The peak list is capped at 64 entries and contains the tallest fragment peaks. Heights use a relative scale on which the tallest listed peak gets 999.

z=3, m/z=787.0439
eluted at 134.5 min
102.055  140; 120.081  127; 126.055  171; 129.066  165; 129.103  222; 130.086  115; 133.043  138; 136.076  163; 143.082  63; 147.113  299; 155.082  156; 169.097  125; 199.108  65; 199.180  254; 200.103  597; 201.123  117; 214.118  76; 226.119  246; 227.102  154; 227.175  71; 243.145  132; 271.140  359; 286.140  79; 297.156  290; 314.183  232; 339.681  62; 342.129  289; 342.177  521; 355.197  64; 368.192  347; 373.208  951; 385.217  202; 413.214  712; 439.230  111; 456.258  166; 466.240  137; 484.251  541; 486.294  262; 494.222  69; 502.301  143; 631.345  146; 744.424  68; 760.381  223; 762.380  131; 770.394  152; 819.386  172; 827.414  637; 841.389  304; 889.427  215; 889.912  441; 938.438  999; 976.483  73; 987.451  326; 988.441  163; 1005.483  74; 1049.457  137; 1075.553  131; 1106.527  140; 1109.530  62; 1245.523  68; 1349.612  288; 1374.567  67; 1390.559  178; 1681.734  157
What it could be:
1. GAAAAAAPPPPIEEEC[+57.0215]PEDLPEK	99%
Modified residues: carbamidomethylation on C16; Chemical formula: C102H159N25O37S; Precursor error: +2.1 ppm; Matched intensity: 69%; Protein match: Retrotransposon-derived protein PEG10 (PEG10, Q86TG7); Position in protein: 63-85; Organism: Homo sapiens
Ion assignments: 147.113 is y_1, 373.208 is y_3, 486.294 is y_4, 827.414 is y_7, 987.451 is y_8, 494.222 is y_8^2, 1245.523 is y_10, 1374.567 is y_11, 841.389 is y_14^2, 889.912 is y_15^2, 938.438 is y_16^2, 129.066 is b_2, 200.103 is b_3, 271.140 is b_4, 342.177 is b_5, 413.214 is b_6, 484.251 is b_7, 129.103 is y_1-H2O, 130.086 is y_1-NH3, 355.197 is y_3-H2O, 466.240 is b_7-H2O, 243.145 is a_4, 314.183 is a_5, 385.217 is a_6, 456.258 is a_7, 143.082 is int AA, 169.097 is int AP, 199.108 is int PE-CO, 214.118 is int AAA, 227.102 is int PE, 342.129 is int PED, 502.301 is int PPPPI, 631.345 is int PPPPIE, 102.055 is imm(E), 133.043 is imm(C(cam))

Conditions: Source species: Homo sapiens. Sample details: material: cell line; strain: TOV112DR. The protein sample was treated with trypsin for digestion. MS/MS fragmentation: HCD.